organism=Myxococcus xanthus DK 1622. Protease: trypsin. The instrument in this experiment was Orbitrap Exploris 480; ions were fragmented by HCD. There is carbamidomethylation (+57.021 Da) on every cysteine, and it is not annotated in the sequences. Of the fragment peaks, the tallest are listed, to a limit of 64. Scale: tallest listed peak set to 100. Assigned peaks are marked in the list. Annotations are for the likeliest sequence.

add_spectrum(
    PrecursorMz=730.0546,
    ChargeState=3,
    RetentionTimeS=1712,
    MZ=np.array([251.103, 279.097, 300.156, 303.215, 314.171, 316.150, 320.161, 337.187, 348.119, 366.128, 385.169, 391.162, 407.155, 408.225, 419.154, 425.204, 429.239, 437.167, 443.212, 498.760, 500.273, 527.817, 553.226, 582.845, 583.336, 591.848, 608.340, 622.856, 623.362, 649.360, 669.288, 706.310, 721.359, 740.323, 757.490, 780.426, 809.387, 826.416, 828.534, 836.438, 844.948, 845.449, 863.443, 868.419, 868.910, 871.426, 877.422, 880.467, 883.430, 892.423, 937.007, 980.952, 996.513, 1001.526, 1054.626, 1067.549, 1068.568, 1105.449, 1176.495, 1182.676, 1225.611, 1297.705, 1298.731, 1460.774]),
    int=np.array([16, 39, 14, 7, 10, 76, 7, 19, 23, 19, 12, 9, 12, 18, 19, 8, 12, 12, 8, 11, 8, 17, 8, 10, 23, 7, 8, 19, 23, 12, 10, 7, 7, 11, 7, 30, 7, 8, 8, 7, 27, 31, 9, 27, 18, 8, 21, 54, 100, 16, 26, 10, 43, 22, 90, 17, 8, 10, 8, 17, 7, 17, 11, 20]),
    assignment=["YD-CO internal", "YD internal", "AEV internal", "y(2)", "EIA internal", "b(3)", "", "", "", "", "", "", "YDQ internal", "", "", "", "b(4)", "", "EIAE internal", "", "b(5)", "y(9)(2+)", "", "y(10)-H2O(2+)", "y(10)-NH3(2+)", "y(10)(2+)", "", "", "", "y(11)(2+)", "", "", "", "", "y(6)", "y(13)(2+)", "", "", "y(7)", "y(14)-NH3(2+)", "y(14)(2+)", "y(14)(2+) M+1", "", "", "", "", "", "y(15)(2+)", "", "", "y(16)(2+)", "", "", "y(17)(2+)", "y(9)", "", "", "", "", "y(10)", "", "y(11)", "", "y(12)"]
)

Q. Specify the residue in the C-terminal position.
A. Arginine (R).

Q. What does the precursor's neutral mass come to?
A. Result 2187.142 Da; calc: (m/z − 1.00728) × 3.

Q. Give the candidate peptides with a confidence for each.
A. SVEIAEVYDQPEALEVIKR, very high, 99%

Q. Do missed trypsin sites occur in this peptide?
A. 1, located after K18.